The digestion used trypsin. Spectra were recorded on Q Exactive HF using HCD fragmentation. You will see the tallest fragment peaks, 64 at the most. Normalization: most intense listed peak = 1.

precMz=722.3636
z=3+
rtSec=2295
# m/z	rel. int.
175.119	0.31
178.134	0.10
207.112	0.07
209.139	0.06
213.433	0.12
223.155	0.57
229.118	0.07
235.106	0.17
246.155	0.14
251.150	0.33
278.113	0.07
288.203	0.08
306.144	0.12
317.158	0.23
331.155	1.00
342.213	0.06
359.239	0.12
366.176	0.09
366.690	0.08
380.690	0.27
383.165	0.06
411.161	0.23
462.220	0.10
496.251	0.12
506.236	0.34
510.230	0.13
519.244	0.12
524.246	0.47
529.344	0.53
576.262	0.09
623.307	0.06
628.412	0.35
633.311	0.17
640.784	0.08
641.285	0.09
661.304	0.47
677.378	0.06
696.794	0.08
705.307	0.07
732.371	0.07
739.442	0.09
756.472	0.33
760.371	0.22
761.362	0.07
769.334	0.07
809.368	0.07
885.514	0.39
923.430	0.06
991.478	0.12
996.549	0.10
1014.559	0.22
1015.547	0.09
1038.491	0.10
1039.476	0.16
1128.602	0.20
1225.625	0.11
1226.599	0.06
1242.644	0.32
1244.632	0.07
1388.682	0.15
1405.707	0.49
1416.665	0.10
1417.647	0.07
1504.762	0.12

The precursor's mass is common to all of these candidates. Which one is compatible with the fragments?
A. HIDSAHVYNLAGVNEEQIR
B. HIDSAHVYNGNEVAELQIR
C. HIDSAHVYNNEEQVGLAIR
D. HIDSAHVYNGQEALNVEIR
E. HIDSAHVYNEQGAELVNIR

The answer is C.

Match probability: 99%
Ion assignments:
| m/z | ion |
|---|---|
| 175.119 | y1 |
| 223.155 | a2 |
| 229.118 | internal ID |
| 251.150 | b2 |
| 278.113 | internal YN |
| 288.203 | y2 |
| 331.155 | b6++ |
| 342.213 | y3-NH3 |
| 359.239 | y3 |
| 366.176 | b3 |
| 380.690 | b7++ |
| 411.161 | internal DSAH |
| 462.220 | b8++ |
| 496.251 | a5 |
| 506.236 | b5-H2O |
| 519.244 | b9++ |
| 524.246 | b5 |
| 529.344 | y5 |
| 576.262 | b10++ |
| 628.412 | y6 |
| 633.311 | a6 |
| 640.784 | b11++ |
| 641.285 | b11++ isotope |
| 661.304 | b6 |
| 696.794 | b12-NH3++ |
| 705.307 | b12++ |
| 739.442 | y7-NH3 |
| 756.472 | y7 |
| 760.371 | b7 |
| 769.334 | b13++ |
| 885.514 | y8 |
| 923.430 | b8 |
| 996.549 | y9-H2O |
| 1014.559 | y9 |
| 1128.602 | y10 |
| 1225.625 | y11-NH3 |
| 1242.644 | y11 |
| 1388.682 | y12-NH3 |
| 1405.707 | y12 |
| 1504.762 | y13 |